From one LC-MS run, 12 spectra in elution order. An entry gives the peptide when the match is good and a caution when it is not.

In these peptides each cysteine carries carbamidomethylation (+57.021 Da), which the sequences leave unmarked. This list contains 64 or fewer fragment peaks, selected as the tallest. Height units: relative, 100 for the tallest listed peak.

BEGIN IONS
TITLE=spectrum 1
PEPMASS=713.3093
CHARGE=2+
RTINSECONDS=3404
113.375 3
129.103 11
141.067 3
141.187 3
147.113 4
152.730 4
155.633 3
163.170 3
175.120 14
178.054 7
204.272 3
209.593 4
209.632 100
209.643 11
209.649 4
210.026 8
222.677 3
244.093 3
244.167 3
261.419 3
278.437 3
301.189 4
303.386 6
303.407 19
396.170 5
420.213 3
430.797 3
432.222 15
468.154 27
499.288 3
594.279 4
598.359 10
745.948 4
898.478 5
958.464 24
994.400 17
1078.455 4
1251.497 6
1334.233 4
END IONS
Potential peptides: unidentified
Neutral mass: 1424.604 Da

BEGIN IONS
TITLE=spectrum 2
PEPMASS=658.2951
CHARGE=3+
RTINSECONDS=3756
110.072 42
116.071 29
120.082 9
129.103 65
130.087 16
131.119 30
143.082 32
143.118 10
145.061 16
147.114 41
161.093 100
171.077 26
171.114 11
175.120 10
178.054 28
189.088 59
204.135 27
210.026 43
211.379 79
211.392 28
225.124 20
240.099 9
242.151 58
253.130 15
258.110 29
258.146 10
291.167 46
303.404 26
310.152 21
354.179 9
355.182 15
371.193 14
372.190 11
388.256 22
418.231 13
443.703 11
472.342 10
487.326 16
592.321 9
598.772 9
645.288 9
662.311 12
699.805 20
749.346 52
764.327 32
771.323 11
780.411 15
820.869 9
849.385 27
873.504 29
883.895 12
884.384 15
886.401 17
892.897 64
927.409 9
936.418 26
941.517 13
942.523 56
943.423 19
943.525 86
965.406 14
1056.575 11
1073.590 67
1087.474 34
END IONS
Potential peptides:
- TSSGIEFNTAGHSNQESGK + a sodium ion in place of a proton (+21.982 Da) (site open) - 0.90
Neutral mass: 1971.863 Da
Peak assignments:
a2	161.093
y1-H2O	129.103
y17 2+	892.897
b2	189.088
y7	749.346
y3	291.167
imm. H	110.072
y1	147.114
b11	1087.474
y14 2+	764.327
b3-H2O	258.110
y16 2+	849.385
y2	204.135
y18 2+	936.418
b2-H2O	171.077
y9	943.423
y8	886.401
y1-NH3	130.087
int. SG	145.061
y17-NH3 2+	884.384
y6	662.311
y17-H2O 2+	883.895
int. GI	171.114
y8 2+	443.703
int. SGI	258.146
int. GI-CO	143.118
imm. F	120.082
y18-H2O 2+	927.409
y15 2+	820.869
y6-NH3	645.288

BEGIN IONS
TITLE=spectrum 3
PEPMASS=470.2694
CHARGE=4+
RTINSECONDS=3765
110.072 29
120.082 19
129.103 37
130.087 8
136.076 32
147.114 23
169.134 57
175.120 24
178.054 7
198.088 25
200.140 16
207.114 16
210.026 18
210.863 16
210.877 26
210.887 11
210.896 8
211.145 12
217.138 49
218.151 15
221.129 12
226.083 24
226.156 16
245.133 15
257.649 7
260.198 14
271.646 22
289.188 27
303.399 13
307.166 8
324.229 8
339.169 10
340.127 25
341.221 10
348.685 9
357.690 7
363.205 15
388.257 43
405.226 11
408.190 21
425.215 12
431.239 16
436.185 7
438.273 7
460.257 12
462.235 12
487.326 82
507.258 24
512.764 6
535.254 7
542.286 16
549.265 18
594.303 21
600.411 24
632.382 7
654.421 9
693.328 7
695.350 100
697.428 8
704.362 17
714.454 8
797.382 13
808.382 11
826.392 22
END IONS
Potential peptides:
- PAPPPPAAGAPKPPPPPPPK - 0.55
Neutral mass: 1877.048 Da
Peak assignments:
y1-H2O	129.103
y1	147.114
y2-H2O	226.156
b4	363.205
b5	460.257
y3	341.221
y1-NH3	130.087
y4	438.273
y6	632.382

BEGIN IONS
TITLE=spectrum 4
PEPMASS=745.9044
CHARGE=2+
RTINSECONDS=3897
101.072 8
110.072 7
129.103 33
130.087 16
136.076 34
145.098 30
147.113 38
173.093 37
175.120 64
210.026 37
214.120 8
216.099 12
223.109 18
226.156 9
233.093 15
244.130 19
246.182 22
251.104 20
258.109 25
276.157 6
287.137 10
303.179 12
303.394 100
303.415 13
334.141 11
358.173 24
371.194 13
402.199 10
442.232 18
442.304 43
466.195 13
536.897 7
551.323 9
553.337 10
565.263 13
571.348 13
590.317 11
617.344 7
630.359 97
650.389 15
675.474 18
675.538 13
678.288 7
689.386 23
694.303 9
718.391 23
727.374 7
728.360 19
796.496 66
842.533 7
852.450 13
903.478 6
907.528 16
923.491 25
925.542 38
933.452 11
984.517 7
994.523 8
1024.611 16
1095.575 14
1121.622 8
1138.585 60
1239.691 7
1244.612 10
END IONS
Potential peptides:
- YSTNVEPKEPVVK via the M+1 peak - 0.99
PTMs: none; Neutral mass: 1489.794 Da (M+1 peak)
Peak assignments:
y7	796.496
y4	442.304
y1	147.113
y8	925.542
imm. Y	136.076
y1-H2O	129.103
y2	246.182
b2	251.104
a2	223.109
y1-NH3	130.087
y9	1024.611
y8-H2O	907.528
b2-H2O	233.093
int. PKEPVV	650.389
b5	565.263
b4	466.195
y5	571.348
b3-H2O	334.141
y5-H2O	553.337
int. STNV	402.199
b11	1244.612
b6	694.303
int. PKEPV	551.323
y10-NH3	1121.622
y11	1239.691

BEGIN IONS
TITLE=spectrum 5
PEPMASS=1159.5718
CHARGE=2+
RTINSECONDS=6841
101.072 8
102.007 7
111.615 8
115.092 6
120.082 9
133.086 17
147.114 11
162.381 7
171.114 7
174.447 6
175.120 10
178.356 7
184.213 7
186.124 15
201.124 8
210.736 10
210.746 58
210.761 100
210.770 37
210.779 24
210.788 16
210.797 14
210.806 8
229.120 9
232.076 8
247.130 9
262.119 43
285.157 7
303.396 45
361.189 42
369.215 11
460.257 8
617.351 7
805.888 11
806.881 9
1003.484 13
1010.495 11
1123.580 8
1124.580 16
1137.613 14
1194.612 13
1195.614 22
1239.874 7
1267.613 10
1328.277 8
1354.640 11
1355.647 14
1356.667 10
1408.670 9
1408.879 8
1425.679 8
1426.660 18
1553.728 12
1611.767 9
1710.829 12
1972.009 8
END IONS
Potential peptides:
- ATITVNHSGELACAQGVVFN(deam)VE via the M+1 peak - 0.45
- ATITVNHSGELACAQGVVFNVE via the M+2 peak - 0.40
Deamidation and a 13C precursor both add about 1 Da.
Neutral mass: 2317.129 Da (M+1 peak)
Peak assignments, taking the likeliest candidate:
b12 M+1	1195.614
b11 M+1	1124.580
b13 M+1	1355.647
b12	1194.612
b15	1553.728
b16 2+	805.888
b13	1354.640
b4-H2O	369.215
b10	1010.495
y2	247.130
y2-H2O	229.120
b14-NH3	1408.670
imm. F	120.082
b14	1425.679
b11	1123.580
imm. Q	101.072

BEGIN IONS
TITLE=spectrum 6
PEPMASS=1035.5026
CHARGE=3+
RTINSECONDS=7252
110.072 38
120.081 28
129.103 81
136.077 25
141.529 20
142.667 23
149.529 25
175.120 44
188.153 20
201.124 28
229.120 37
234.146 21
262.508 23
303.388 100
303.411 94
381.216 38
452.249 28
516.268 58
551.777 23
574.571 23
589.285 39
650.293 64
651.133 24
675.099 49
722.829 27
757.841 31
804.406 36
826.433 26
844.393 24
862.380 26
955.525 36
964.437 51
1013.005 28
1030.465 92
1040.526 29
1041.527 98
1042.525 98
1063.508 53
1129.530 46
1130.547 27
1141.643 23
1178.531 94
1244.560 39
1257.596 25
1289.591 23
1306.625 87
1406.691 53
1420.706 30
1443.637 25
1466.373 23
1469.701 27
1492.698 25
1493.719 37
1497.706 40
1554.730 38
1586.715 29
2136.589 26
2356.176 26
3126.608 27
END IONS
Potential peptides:
- IDLSYDHENLGADAALVKDVCSGAHAFSK via the M+1 peak - 0.90
PTMs: only the fixed ones; Neutral mass: 3103.486 Da (M+1 peak)
Peak assignments:
y11	1178.531
y12	1306.625
y1-H2O	129.103
y10	1063.508
y9	964.437
imm. H	110.072
y3	381.216
b2	229.120
y8	804.406
b14 2+	757.841
y4	452.249
a2	201.124
imm. F	120.081
y22 2+	1130.547
b13	1443.637
imm. Y	136.077
b11	1257.596
b7	844.393
y12-NH3	1289.591
y2	234.146

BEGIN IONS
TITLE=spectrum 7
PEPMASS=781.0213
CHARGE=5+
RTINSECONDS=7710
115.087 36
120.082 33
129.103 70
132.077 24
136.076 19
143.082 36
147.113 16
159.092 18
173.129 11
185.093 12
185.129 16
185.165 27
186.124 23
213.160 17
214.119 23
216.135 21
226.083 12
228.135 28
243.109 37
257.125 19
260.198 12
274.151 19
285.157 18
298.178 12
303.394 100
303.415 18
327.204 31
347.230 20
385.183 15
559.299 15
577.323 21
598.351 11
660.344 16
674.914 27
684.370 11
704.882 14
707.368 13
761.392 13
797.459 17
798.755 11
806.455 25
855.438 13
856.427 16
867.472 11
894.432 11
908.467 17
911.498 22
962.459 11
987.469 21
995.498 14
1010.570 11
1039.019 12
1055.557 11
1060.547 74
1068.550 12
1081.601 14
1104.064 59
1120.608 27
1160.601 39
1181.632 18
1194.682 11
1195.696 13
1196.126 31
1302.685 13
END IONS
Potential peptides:
- AANQLTDRPTIINVAISPSSDRKPQSFNWLTESKL via the M+3 peak - 0.90
PTMs: none; Neutral mass: 3900.070 Da (M+3 peak)
Peak assignments:
y18 2+	1060.547
y19 2+	1104.064
y20 2+	1160.601
b2	143.082
a2	115.087
imm. F	120.082
y21 2+	1196.126
int. INV	327.204
y5	577.323
y3	347.230
b3	257.125
int. NVA	285.157
b11	1181.632
imm. W	159.092
b4	385.183
b13 2+	704.882
y18 3+	707.368
y23 2+	1302.685
b10	1068.550
int. ISP	298.178
y2	260.198
y14 2+	867.472

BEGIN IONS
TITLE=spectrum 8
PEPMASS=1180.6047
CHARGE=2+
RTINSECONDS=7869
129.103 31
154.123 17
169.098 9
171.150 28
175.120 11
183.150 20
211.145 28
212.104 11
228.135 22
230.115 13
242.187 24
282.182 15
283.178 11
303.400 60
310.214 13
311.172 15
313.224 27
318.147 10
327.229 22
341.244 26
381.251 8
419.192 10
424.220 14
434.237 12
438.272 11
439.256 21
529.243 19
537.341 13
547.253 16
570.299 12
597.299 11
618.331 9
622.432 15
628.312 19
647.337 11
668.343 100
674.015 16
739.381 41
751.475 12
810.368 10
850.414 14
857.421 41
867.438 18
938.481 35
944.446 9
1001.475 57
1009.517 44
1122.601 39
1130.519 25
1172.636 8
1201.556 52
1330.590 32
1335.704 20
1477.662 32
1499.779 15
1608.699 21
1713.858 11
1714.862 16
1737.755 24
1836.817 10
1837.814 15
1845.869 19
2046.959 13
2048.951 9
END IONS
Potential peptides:
- LKAPIVEMFEAEGSPYYSTAR via the M+1 peak - 0.90
PTMs: none; Neutral mass: 2359.195 Da (M+1 peak)
Peak assignments:
y9	1001.475
y11	1201.556
y7	857.421
y13	1477.662
y12	1330.590
b3	313.224
y10	1130.519
b2	242.187
y15	1737.755
int. PIVE	439.256
y14	1608.699
int. API	282.182
y16 M+1	1837.814
b6	622.432
y18	2046.959
int. PIV	310.214
y4	434.237
int. PIVEM	570.299
b7	751.475
y1	175.120
y5	597.299
y16	1836.817
y8	944.446
int. APIV	381.251

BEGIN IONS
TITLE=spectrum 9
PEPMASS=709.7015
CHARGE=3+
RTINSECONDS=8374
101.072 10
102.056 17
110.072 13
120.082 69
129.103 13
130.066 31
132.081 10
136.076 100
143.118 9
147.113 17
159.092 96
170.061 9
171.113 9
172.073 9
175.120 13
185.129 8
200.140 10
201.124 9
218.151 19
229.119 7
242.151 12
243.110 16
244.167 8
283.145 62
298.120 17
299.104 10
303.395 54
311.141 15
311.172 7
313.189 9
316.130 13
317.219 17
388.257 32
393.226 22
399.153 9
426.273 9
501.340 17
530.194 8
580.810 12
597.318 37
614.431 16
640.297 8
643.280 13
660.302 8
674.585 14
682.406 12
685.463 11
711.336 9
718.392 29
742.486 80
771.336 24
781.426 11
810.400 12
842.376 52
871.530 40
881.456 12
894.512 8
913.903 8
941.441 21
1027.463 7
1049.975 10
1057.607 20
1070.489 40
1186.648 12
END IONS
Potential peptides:
- MPN(deam)GELQAVEWEGALIAVAK - 0.90
PTMs: deamidation on N3; Mass error: +5.1 ppm; Neutral mass: 2126.083 Da
Peak assignments:
imm. W	159.092
y8	742.486
b8	842.376
b10	1070.489
y9	871.530
y4	388.257
b7	771.336
b9	941.441
y10	1057.607
y2	218.151
imm. E	102.056
y3	317.219
y1	147.113
y5	501.340
y6	614.431
y1-H2O	129.103
b6	643.280
a3	316.130
y11	1186.648
int. LQ	242.151
y7	685.463
imm. Q	101.072
y2-H2O	200.140
int. PN(deam)GE	399.153
y2-NH3	201.124
int. AV	171.113
int. AV-CO	143.118
int. LQA	313.189
int. PN(deam)GELQ	640.297
int. AL	185.129
b5	530.194
int. VE	229.119

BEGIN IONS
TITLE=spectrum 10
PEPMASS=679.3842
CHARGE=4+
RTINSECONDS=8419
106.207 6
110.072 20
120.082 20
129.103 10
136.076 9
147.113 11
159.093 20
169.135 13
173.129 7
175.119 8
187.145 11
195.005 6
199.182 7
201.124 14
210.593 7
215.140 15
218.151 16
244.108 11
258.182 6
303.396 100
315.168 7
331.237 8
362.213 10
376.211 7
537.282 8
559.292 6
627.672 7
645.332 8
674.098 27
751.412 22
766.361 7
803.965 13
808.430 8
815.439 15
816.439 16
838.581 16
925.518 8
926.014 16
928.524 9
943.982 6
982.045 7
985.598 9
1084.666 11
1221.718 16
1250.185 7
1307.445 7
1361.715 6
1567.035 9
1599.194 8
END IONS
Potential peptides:
- HGKDVTLIGWGTQVHVLLEVAEIAK via the M+1 peak - 0.90
PTMs: none; Neutral mass: 2713.508 Da (M+1 peak)
Peak assignments:
b7	751.412
imm. H	110.072
imm. W	159.093
y17 2+ M+1	926.014
y2	218.151
y11	1221.718
b15 2+	815.439
y2-NH3	201.124
y15 2+	803.965
y10	1084.666
y1	147.113
y1-H2O	129.103
y9	985.598
y3	331.237
b5	537.282
y17 2+	925.518
b7 2+	376.211

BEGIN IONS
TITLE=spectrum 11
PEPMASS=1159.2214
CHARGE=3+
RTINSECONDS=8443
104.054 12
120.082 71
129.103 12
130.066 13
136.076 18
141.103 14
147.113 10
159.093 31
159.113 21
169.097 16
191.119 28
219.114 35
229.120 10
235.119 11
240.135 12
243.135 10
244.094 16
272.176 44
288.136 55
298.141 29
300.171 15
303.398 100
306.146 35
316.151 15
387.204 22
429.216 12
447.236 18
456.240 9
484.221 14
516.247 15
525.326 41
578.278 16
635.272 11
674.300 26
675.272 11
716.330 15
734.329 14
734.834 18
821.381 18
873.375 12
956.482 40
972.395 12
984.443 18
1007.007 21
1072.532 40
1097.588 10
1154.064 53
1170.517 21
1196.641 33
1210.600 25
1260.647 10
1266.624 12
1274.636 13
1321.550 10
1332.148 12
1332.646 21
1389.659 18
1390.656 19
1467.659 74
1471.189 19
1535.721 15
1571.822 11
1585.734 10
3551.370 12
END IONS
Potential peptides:
- FASVEYDDQLYMTPQDFLDSVVEQEPRPR via the M+1 peak - 0.99
PTMs: none; Neutral mass: 3474.642 Da (M+1 peak)
Peak assignments:
imm. F	120.082
b3-H2O	288.136
y19 2+	1154.064
y2	272.176
y4	525.326
y16 2+	956.482
y18 2+	1072.532
b2	219.114
b3	306.146
y10	1196.641
int. SVE-H2O	298.141
a2	191.119
y20 2+	1210.600
b4-H2O	387.204
y17 2+	1007.007
y22 2+ M+1	1332.646
y24 2+	1471.189
y23 2+	1389.659
imm. Y	136.076
y7-H2O 2+	447.236
int. DQ	244.094
int. SVE	316.151
int. PQDFLD	716.330
b5-H2O	516.247
y25 2+	1535.721
y21 2+	1274.636
y22 2+	1332.148
imm. M	104.054
y13	1571.822
int. VE	229.120
y7 2+	456.240

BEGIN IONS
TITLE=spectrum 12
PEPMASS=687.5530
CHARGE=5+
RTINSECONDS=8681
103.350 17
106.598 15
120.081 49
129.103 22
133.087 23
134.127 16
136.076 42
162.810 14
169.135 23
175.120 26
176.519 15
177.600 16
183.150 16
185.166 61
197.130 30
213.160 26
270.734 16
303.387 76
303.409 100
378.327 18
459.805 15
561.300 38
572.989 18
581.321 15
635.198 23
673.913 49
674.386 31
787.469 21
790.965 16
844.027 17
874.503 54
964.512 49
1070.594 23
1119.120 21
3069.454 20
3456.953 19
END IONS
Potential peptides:
- ANCECYDAVIVSEVLEHVKDKVSLLEASVR via the M+1 peak - 0.90
PTMs: only the fixed ones; Neutral mass: 3432.729 Da (M+1 peak)
Peak assignments:
y8	874.503
imm. Y	136.076
y5	561.300
y6	674.386
y1	175.120
b5	635.198
y7	787.469
y20 2+	1119.120
y14 2+	790.965

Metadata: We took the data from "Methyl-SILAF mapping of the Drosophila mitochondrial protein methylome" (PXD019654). Material from Drosophila melanogaster was analysed. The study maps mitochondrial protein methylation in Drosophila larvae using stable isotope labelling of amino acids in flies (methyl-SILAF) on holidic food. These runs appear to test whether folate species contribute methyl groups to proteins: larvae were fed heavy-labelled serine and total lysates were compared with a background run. Proteolysis: trypsin. Fragmentation mode: HCD.